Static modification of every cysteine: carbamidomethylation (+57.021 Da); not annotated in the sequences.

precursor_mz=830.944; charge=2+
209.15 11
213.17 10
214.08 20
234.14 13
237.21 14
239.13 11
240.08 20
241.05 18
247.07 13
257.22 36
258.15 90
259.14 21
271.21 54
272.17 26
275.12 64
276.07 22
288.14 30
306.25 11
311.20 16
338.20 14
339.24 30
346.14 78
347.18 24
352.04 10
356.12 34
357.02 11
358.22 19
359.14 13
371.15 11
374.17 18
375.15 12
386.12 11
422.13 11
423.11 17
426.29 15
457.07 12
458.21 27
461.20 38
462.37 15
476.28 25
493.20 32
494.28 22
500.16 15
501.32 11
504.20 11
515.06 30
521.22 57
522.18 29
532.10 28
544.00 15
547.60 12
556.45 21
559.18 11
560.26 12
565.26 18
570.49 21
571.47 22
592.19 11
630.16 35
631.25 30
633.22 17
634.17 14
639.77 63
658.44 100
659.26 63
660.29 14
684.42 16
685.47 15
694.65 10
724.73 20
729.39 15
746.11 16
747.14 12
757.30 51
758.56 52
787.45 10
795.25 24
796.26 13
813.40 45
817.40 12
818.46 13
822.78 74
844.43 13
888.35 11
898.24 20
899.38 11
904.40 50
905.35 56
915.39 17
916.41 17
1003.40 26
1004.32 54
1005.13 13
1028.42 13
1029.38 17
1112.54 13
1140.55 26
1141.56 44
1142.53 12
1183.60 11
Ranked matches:
- VNGIHHVSALTADAQK: 99%
Modified residues: none; Molecular formula: C71H117N23O23; Bond coverage: 13 of 15; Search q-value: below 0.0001; Source protein: Putative ring-cleaving dioxygenase MhqA (mhqA, O34689); Organism: Bacillus subtilis; Residues the ladder does not order: V1-N2, Q15-K16
Fragment annotation:
658.44  b6 or b13^2+
346.14  y3
275.12  y2
639.77  y12^2+
521.22  b5
271.21  b3
757.30  b7
904.40  y9
461.20  y4
493.20  a5 or y10-18^2+
532.10  y5
1003.40  y10
1140.55  y11
214.08  b2
915.39  b9
633.22  y6
729.39  a7
462.37  y4 iso1
844.43  b8
1028.42  b10
1112.54  b11-17
817.40  y8
504.20  b5-17
1183.60  b12-17

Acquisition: The sample was prepared from Bacillus subtilis subsp. subtilis NCIB 3610 = ATCC 6051 = DSM 10. Sample conditions: strain: NCIB 3610; material: pellicle biofilm cells; time: 32 h. Digestion was done with trypsin. Fragment ions were generated by HCD. The fragment scans are low resolution (about ±0.5 m/z).